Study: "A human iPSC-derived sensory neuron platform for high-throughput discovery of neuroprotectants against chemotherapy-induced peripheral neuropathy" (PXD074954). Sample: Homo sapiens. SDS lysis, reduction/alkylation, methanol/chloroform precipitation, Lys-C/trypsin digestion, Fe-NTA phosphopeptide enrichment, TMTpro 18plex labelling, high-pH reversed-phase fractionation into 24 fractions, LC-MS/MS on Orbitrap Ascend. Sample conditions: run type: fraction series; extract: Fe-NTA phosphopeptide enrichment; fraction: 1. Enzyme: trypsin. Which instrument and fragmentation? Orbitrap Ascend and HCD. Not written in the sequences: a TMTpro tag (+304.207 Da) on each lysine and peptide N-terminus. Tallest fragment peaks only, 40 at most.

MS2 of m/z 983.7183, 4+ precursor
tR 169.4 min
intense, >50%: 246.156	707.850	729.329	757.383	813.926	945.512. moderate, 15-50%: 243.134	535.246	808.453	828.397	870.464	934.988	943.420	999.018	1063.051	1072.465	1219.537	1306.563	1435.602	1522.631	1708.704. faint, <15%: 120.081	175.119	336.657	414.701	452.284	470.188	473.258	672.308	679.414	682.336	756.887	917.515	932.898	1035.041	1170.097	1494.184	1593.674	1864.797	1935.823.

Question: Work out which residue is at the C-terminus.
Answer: The residue is arginine (R).

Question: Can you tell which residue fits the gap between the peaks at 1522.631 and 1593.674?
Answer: Observed difference: 71.043. Matching residue: alanine (A). Residue mass: 71.037.

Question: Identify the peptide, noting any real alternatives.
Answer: FLNEHPGGEEVLLEQAGVDASESFEDVGHSSDAR
How sure: confident

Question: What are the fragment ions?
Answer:
813.926 → b12++
246.156 → y2+
757.383 → b11++
945.512 → b5+
729.329 → y7+
707.850 → b10++
808.453 → b4+
870.464 → b13++
934.988 → b14++
828.397 → y8+
1522.631 → y14+
1708.704 → y16+
999.018 → b15++
1306.563 → y12+
535.246 → y5+
1063.051 → b17++
1219.537 → y11+
943.420 → y9+
1435.602 → y13+
1072.465 → y10+
243.134 → internal-LE
470.188 → internal-PGGEE
932.898 → y18++
414.701 → y8++
679.414 → b3+
1864.797 → y18+
1494.184 → y29++
336.657 → y6++
1593.674 → y15+
473.258 → b5++
672.308 → y6+
175.119 → y1+
120.081 → immonium F
1170.097 → b19++
452.284 → b1+
917.515 → a5+
1935.823 → y19+